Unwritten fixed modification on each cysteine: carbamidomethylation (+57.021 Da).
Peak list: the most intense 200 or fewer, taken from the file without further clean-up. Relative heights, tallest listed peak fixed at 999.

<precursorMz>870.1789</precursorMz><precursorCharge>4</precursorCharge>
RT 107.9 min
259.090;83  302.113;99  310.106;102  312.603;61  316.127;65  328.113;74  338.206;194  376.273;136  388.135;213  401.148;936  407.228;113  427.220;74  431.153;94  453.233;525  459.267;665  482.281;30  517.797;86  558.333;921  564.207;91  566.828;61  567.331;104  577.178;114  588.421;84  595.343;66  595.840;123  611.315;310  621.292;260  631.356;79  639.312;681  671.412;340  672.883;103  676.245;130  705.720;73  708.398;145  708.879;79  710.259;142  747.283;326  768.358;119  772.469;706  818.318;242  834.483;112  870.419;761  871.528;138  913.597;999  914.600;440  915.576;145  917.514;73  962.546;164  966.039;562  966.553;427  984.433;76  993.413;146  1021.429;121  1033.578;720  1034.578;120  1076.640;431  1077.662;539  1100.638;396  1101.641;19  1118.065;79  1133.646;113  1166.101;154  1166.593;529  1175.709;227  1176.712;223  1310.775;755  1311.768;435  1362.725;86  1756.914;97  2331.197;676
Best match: [-17.0265]-QLLDWEDTYPGMDPTIDGHPITQVTIVGQVR (strong)
Theoretical neutral mass: 3476.6922 Da
Intensity explained: 49%
Cleavages seen: 14 of 30
Source protein: RFA2 protein (SMACR_04802, A0A8S9A6W6)
Protein's organism: Sordaria macrospora
Observed mass: 3476.686 Da
Order taken from the database: Q1-L3, D7-T8, P10-D13, T15-H19, P20-I21, T22-V24, G28-R31
Assignments:
- y4, 459.267
- y5, 558.333
- y6, 671.412
- y7, 772.469
- y10, 1100.638
- y12, 1310.775
- y17 2+, 917.514
- y18 2+, 966.039
- y22, 2331.197
- y22 2+, 1166.101
- b3, 338.206
- b4, 453.233
- b5, 639.312
- b6, 768.358
- b8, 984.433
- b5-H2O, 621.292
- a5, 611.315
- DW internal, 302.113
- WE internal, 316.127
- PGMD internal, 401.148
- DPTI internal, 427.220
- DWE internal, 431.153
- y10 isotope, 1101.641
- y12 isotope, 1311.768

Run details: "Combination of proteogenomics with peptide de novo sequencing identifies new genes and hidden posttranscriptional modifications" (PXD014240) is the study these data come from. The sample was obtained from Sordaria macrospora. Recorded for this sample: strain: R19027 (wild type); genotype: wild type; genome: PRJNA391581; material: mycelium; time: 7 days; medium: BMM liquid medium; method: trypsin digestion, pH 8. The peptides come from proteins digested with trypsin.